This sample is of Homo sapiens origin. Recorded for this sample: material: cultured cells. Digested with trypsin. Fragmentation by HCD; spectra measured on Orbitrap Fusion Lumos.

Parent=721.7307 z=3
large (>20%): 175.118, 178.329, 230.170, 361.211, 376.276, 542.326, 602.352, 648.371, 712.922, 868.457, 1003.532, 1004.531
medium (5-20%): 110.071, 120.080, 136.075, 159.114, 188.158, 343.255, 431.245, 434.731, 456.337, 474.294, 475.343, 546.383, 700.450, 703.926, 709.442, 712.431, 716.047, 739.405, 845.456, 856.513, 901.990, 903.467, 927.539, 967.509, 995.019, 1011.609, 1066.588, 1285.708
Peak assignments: y1 at 376.276; y3 at 546.383; y4 at 709.442; y5 at 856.513; y6 at 927.539; y7(2+) at 542.326; y9(2+) at 648.371; y12(2+) at 845.456; y13(2+) at 901.990; b1 at 361.211; b2 at 474.294; b3 at 602.352; b4 at 739.405; b5 at 868.457; b5(2+) at 434.731; p-17(3+) at 716.047; imm. H at 110.071; imm. F at 120.080; imm. Y at 136.075; tag ion at 230.170
Proposed peptide: (tmt)-MLQHEPDRAFYGLK(tmt)
Assignment confidence: confident, 99%
Chemical formula: C93[13C]8H157N23[15N]2O25S | Theoretical neutral mass: 2162.1712 Da | Share of listed intensity explained: 54% | From protein: Protein pelota homolog (PELO, Q9BRX2) | Protein positions: 284-297 | Organism: Homo sapiens